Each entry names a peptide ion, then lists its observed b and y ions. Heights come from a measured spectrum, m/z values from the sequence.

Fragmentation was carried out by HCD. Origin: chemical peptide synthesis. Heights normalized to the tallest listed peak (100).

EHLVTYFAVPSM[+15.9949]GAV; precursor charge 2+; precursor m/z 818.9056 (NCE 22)
380.1928|2 b3,
393.1802|2 y4,
479.2613|3 b4,
480.2122|1 y5,
577.2650|100 y6,
580.3090|2 b5,
676.3334|7 y7,
724.8476|3 b13^2,
743.3723|4 b6,
747.3705|2 y8,
760.3661|6 b14^2,
890.4407|5 b7,
894.4390|2 y9,
961.4778|16 b8,
1060.5463|71 b9

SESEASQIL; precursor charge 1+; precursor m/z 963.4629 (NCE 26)
132.1019|3 y1,
217.0819|11 b2,
245.1860|6 y2,
304.1139|7 b3,
373.2445|9 y3,
433.1565|14 b4,
460.2766|9 y4,
504.1936|40 b5,
531.3137|6 y5,
591.2256|20 b6,
660.3563|3 y6,
719.2842|71 b7,
747.3883|3 y7,
832.3683|100 b8

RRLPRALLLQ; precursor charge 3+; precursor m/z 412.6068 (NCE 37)
147.0764|78 y1,
157.1084|8 b2^2,
260.1605|9 y2,
313.2095|2 b2,
340.2274|9 b5^2,
375.7459|17 b6^2,
432.2879|74 b7^2,
488.8300|100 b8^2,
545.3720|20 b9^2,
810.5196|2 y7,
863.5686|1 b7,
976.6526|1 b8

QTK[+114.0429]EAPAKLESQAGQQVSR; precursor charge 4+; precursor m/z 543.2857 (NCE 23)
175.1190|7 y1,
230.1135|4 b2,
245.1426|8 y4^2,
262.1510|29 y2,
309.1719|13 y5^2,
336.6692|9 b5^2,
337.6826|14 y6^2,
361.2194|48 y3,
373.2012|18 y7^2,
433.2297|6 b11^3,
472.2514|4 b3,
475.9159|22 b12^3,
489.2780|100 y4,
499.5950|24 b13^3,
500.2706|14 y14^3,
518.6021|20 b14^3,
561.2883|17 b15^3,
601.2940|9 b4,
603.9745|11 b16^3,
605.8250|14 b10^2,
617.3365|38 y5,
649.3409|33 b11^2,
672.3311|12 b5,
674.3580|61 y6,
713.3702|63 b12^2,
745.3951|29 y7,
748.8888|41 b13^2,
749.9023|18 y14^2,
777.3995|22 b14^2,
841.4288|13 b15^2,
905.4581|7 b16^2

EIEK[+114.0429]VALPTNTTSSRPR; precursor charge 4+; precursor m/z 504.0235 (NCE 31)
175.1190|2 y1,
243.1339|2 b2,
272.1717|1 y2,
372.8634|16 y10^3,
402.7198|2 y7^2,
459.7412|10 y8^2,
510.2651|15 y9^2,
558.7914|100 y10^2,
615.3335|10 y11^2,
650.8521|12 y12^2,
700.3862|4 y13^2,
703.3846|1 y6,
784.4199|3 b6